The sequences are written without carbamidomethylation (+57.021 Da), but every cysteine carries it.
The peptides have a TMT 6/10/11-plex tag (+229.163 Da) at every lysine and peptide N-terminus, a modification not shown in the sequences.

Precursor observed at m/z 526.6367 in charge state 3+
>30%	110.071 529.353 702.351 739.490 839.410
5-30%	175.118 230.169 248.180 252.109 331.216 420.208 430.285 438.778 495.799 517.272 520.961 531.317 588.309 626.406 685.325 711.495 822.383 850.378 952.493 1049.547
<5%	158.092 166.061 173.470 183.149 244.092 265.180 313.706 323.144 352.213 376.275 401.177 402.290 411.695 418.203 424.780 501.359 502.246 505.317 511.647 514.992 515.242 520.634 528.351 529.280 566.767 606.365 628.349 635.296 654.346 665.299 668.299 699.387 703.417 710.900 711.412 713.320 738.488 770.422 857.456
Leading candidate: TVVPIHNAVNER 99%
Matched intensity: 87% | Cleavages seen: 10 of 11 | Protein match: Putative holocytochrome-c1 synthase (CTHT_0020930_2, P9WES7) | Protein positions: 163-174 | Organism: Chaetomium thermophilum | Neutral mass: 1576.888 Da | Order taken from the database: N10-E11
Assignments:
* 175.118 = y1
* 418.203 = y3
* 517.272 = y4
* 588.309 = y5
* 702.351 = y6
* 839.410 = y7
* 420.208 = y7^2+
* 952.493 = y8
* 1049.547 = y9
* 331.216 = b1
* 430.285 = b2
* 529.353 = b3
* 626.406 = b4
* 739.490 = b5
* 438.778 = b6^2+
* 495.799 = b7^2+
* 531.317 = b8^2+
* 158.092 = y1-NH3
* 401.177 = y3-NH3
* 685.325 = y6-NH3
* 822.383 = y7-NH3
* 411.695 = y7-NH3^2+
* 402.290 = a2
* 501.359 = a3
* 711.495 = a5
* 520.634 = p-H2O^3+
* 520.961 = p-NH3^3+
* 244.092 = int NE
* 252.109 = int HN
* 323.144 = int HNA
* 110.071 = imm(H)
* 230.169 = intact tag

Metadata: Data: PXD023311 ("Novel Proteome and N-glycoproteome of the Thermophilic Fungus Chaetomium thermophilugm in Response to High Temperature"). The sample was taken from Thermochaetoides thermophila. Conditions of this sample: strain: CGMCC 3.17990; material: mycelium; medium: CCM medium; time: 3 days growth; temperature: 30, 50 and 55 °C mixed in one TMT set; fraction: 9. Proteolysis was carried out with trypsin. Spectra from Q Exactive Plus, fragmentation method HCD.